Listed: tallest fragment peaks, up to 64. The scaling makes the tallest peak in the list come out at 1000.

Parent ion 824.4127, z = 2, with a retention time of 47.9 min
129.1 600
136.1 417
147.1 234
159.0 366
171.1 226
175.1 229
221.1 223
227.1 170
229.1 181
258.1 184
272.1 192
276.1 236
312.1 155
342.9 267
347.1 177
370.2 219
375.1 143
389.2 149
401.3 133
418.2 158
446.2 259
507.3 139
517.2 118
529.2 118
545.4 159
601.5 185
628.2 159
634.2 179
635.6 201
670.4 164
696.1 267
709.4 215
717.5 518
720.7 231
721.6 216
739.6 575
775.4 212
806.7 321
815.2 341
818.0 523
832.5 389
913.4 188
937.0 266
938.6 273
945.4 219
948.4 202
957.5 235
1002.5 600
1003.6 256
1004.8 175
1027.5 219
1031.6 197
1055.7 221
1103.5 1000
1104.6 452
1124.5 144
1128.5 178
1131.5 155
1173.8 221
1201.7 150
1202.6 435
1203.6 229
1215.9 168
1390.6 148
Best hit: VASGMVTGLDHYIER - high
Modified residues: none
Formula: C71H114N20O23S
Calculated mass: 1646.8086 Da
Mass error: +1.3 ppm
Backbone bonds with an ion: 9 of 14
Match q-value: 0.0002
Order taken from the database: V1-A2, G4-M5, H11-E14
Fragment matches: 136.1 is Y immonium, 171.1 is b2+, 175.1 is y1+, 258.1 is b3+, 418.2 is a5+, 446.2 is b5+, 517.2 is a6+, 628.2 is b7-H2O+, 696.1 is y12++, 717.5 is y5+, 739.6 is y13++, 815.2 is precursor-H2O++, 832.5 is y6+, 913.4 is b10-H2O+, 945.4 is y7+, 1002.5 is y8+, 1003.6 is y8+ M+1, 1103.5 is y9+, 1104.6 is y9+ M+1, 1202.6 is y10+, 1203.6 is y10+ M+1, 1390.6 is y12+

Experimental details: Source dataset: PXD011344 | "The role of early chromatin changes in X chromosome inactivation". Sampled organism(s): Mus musculus. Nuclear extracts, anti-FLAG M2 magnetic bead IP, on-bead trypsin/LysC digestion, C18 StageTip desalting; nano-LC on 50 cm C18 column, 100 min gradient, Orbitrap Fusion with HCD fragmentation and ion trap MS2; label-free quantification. The sample: strain: TX1072 female embryonic stem cell line or derived clone; material: embryonic stem cell nuclear extract; extract: anti-FLAG immunoprecipitation, on-bead digest. The proteins had been digested by trypsin. Mass spectrometer Orbitrap Fusion, fragmentation HCD. Fragment masses are of low resolution, good to about 0.5 m/z.